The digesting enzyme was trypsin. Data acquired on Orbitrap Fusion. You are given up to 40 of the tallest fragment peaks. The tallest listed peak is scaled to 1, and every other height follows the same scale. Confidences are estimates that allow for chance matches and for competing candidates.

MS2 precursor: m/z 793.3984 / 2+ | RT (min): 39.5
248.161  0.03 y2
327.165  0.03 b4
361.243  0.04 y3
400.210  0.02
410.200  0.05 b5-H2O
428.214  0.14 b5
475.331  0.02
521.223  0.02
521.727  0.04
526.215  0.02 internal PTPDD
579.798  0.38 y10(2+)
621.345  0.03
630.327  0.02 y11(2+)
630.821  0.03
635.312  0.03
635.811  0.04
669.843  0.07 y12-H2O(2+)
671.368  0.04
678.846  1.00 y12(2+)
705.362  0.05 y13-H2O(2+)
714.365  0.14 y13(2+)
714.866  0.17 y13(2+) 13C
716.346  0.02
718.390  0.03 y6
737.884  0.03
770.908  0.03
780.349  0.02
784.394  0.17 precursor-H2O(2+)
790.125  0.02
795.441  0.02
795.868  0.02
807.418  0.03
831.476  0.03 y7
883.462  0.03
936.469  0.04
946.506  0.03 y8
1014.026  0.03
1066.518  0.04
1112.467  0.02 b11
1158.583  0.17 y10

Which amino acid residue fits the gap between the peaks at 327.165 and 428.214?
For a gap of 101.049, the match is threonine (T), with residue mass 101.048.

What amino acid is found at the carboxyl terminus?
K, that is, lysine.

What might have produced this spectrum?
TGAPTPDDLDELLTK, probability 99%

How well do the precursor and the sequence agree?
Compared with the calculated m/z (793.4014), the error amounts to -3.8 ppm.

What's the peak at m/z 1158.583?
The peak at m/z 1158.583 is y10: the last 10 residues (PDDLDELLTK), charge 1+.

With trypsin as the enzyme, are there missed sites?
Count: 0.

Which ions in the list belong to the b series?
b4, b5 and b11.